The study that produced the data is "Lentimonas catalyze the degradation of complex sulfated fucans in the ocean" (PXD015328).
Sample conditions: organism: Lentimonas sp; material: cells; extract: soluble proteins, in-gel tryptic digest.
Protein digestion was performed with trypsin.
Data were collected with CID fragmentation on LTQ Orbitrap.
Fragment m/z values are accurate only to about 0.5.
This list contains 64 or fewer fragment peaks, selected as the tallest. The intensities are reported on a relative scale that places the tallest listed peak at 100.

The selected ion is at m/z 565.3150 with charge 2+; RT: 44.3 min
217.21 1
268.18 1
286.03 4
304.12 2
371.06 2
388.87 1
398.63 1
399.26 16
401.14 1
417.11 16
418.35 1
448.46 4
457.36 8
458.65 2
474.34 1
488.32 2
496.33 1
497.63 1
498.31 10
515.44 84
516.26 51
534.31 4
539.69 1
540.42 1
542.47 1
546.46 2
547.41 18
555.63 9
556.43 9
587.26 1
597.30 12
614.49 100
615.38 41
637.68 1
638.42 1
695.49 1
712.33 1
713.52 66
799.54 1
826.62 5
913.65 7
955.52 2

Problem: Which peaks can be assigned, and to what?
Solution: 515.44: y5, 614.49: y6, 713.52: y7, 826.62: y8, 913.65: y9, 457.36: y9++, 417.11: b4, 955.52: b10, 448.46: y9-H2O++, 286.03: b3-H2O, 399.26: b4-H2O, 597.30: b6-H2O, 498.31: b5-H2O or y5-NH3, 556.43: prec-H2O++

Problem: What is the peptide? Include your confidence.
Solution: DTSLVVPSGVR (confident)

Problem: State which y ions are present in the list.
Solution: y5, y6, y7, y8 and y9.